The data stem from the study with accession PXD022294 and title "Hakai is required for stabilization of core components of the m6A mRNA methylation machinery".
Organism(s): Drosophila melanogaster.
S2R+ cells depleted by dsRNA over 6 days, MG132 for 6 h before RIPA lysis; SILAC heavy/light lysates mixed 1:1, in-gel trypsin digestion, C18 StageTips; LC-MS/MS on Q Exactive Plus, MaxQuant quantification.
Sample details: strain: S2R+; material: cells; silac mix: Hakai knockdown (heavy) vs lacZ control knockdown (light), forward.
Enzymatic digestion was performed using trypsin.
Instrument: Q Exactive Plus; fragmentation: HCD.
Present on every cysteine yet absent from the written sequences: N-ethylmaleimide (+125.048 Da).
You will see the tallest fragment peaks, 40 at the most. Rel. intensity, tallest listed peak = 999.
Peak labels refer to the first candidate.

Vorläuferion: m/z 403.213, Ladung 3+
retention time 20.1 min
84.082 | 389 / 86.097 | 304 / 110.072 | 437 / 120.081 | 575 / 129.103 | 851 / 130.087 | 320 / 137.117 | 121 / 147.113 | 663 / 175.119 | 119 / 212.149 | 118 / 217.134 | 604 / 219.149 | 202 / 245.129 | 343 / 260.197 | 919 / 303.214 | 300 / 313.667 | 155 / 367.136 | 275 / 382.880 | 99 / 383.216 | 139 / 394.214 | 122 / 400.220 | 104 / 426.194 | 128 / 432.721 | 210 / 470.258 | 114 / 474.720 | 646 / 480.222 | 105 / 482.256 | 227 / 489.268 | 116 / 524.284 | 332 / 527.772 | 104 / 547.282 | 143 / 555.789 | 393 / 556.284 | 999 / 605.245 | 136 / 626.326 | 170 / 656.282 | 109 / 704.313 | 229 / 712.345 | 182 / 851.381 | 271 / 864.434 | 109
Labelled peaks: 147.113 -> y1; 260.197 -> y2; 489.268 -> y4; 626.326 -> y5; 313.667 -> y5++; 864.434 -> y7; 432.721 -> y7++; 482.256 -> y8++; 555.789 -> y9++; 245.129 -> b2; 474.720 -> b8++; 129.103 -> y1-H2O; 130.087 -> y1-NH3; 217.134 -> a2; 367.136 -> internal-HND; 480.222 -> internal-HNDL; 84.082 -> Imm-K-NH3; 86.097 -> Imm-L/I; 110.072 -> Imm-H; 120.081 -> Imm-F
Shortlist:
1. PFVTHHNDLK (confidence 99%)
Calculated monoisotopic mass: 1206.6146 Da; Share of listed intensity explained: 66%; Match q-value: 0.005; Neutral mass: 1206.617 Da